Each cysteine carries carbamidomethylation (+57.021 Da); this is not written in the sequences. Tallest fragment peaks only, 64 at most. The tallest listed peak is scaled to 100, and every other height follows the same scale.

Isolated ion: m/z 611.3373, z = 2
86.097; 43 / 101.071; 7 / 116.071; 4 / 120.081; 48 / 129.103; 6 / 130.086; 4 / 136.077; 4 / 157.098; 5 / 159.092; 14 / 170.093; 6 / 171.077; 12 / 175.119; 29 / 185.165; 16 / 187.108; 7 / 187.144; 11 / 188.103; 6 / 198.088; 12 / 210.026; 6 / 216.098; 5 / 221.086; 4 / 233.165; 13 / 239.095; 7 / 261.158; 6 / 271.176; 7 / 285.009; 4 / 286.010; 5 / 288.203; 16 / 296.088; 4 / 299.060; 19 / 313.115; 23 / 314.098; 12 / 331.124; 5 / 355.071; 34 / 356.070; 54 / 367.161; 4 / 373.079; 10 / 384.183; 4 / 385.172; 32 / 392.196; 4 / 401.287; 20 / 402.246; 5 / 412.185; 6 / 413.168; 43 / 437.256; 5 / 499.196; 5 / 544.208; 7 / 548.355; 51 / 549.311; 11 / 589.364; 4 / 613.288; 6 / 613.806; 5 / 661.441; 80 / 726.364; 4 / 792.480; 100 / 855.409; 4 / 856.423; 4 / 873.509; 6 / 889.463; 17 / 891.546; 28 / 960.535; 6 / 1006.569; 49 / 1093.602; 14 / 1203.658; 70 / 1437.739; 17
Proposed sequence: QSDVMLFLLR
Certainty: near certain, 99%
Modified residues: none | Formula: C55H92N14O15S | Calculated mass: 1220.6587 Da | Precursor mass error: +1.1 ppm
Interpreted peaks: imm(L/I) at 86.097, a1 at 101.071, imm(F) at 120.081, y1 at 175.119, a2 at 188.103, b2-H2O at 198.088, b2 at 216.098, internal LF-CO at 233.165, internal LF at 261.158, y2-NH3 at 271.176, y2 at 288.203, b3-H2O at 313.115, b3-NH3 at 314.098, b3 at 331.124, internal MLF at 392.196, y3 at 401.287, b4-H2O at 412.185, b4-NH3 at 413.168, b5-NH3 at 544.208, y4 at 548.355, y5 at 661.441, y6 at 792.480, y7 at 891.546, y8 at 1006.569, y9 at 1093.602

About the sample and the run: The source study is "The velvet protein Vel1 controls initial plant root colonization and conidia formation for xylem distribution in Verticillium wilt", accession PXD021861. The sample is from Verticillium dahliae JR2. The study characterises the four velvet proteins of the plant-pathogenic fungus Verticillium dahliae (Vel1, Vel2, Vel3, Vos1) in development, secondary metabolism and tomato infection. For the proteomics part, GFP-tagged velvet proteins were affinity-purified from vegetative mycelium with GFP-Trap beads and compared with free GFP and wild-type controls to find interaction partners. Sample details: strain: JR2; material: mycelium; medium: potato dextrose medium; time: 72 h growth; extract: GFP-Trap affinity pull-down. Proteolysis: trypsin. Instrument for these spectra: Q Exactive HF. The software merged each recognised isotope cluster into one peak at charge 1.